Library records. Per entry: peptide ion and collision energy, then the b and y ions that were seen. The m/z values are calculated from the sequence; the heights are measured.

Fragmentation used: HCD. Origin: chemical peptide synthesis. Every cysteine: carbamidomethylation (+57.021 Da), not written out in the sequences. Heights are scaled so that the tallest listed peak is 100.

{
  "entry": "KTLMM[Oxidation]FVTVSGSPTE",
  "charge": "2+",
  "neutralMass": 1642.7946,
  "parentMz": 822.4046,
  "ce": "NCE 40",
  "ms2": {"148.060": [27, "y(1)"],"230.150": [3, "b(2)"],"249.108": [77, "y(2)"],"346.161": [100, "y(3)"],"433.193": [6, "y(4)"],"474.274": [6, "b(4)"],"484.751": [6, "b(8)++"],"621.310": [7, "b(5)"],"768.378": [12, "b(6)"],"867.447": [9, "b(7)"],"968.494": [7, "b(8)"],"1067.563": [5, "b(9)"]}
}

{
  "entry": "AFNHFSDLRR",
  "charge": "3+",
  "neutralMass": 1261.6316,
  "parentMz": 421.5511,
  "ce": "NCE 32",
  "ms2": {"166.114": [1, "y(2)++"],"175.119": [21, "y(1)"],"219.113": [5, "b(2)"],"222.656": [100, "y(3)++"],"280.169": [1, "y(4)++"],"323.685": [3, "y(5)++"],"331.220": [1, "y(2)"],"333.156": [1, "b(3)"],"397.219": [15, "y(6)++"],"444.304": [5, "y(3)"],"465.749": [18, "y(7)++"],"470.215": [3, "b(4)"],"522.770": [28, "y(8)++"],"559.331": [1, "y(4)"],"596.305": [8, "y(9)++"],"617.283": [2, "b(5)"],"646.363": [2, "y(5)"],"704.315": [1, "b(6)"],"793.432": [2, "y(6)"],"819.342": [2, "b(7)"]}
}

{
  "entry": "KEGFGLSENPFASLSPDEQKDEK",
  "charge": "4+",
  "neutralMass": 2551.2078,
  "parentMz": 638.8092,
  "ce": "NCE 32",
  "ms2": {"147.113": [17, "y(1)"],"258.145": [46, "b(2)"],"276.155": [60, "y(2)"],"315.166": [5, "b(3)"],"324.172": [2, "y(5)++"],"360.190": [7, "b(7)++"],"388.693": [3, "y(6)++"],"391.182": [13, "y(3)"],"424.711": [2, "b(8)++"],"446.206": [4, "y(7)++"],"462.235": [11, "b(4)"],"481.733": [12, "b(9)++"],"494.733": [75, "y(8)++"],"498.575": [1, "y(13)+++"],"519.256": [26, "b(5)"],"530.259": [16, "b(10)++"],"530.926": [76, "y(14)+++"],"538.249": [66, "y(9)++"],"594.791": [22, "y(10)++"],"632.340": [54, "b(6)"],"638.307": [64, "y(11)++"],"639.312": [34, "b(12)++"],"647.336": [10, "y(5)"],"673.825": [100, "y(12)++"],"719.372": [26, "b(7)"],"747.360": [42, "y(13)++"],"776.378": [16, "y(6)"],"795.886": [73, "y(14)++"],"831.412": [5, "b(16)++"],"848.415": [42, "b(8)"],"852.907": [7, "y(15)++"],"891.405": [12, "y(7)"],"917.429": [8, "y(16)++"],"960.945": [2, "y(17)++"],"962.458": [74, "b(9)"],"988.458": [77, "y(8)"],"1075.490": [42, "y(9)"],"1188.574": [7, "y(10)"],"1275.606": [11, "y(11)"],"1277.616": [3, "b(12)"],"1346.643": [8, "y(12)"],"1493.712": [1, "y(13)"]}
}

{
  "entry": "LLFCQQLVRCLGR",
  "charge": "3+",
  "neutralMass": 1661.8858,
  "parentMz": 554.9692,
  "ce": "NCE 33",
  "ms2": {"175.119": [2, "y(1)"],"227.175": [9, "b(2)"],"232.140": [1, "y(2)"],"331.182": [1, "y(5)++"],"345.224": [1, "y(3)"],"374.244": [1, "b(3)"],"380.716": [1, "y(6)++"],"437.258": [1, "y(7)++"],"501.287": [4, "y(8)++"],"505.255": [1, "y(4)"],"565.317": [14, "y(9)++"],"645.332": [35, "y(10)++"],"661.356": [1, "y(5)"],"718.866": [100, "y(11)++"],"775.408": [20, "y(12)++"]}
}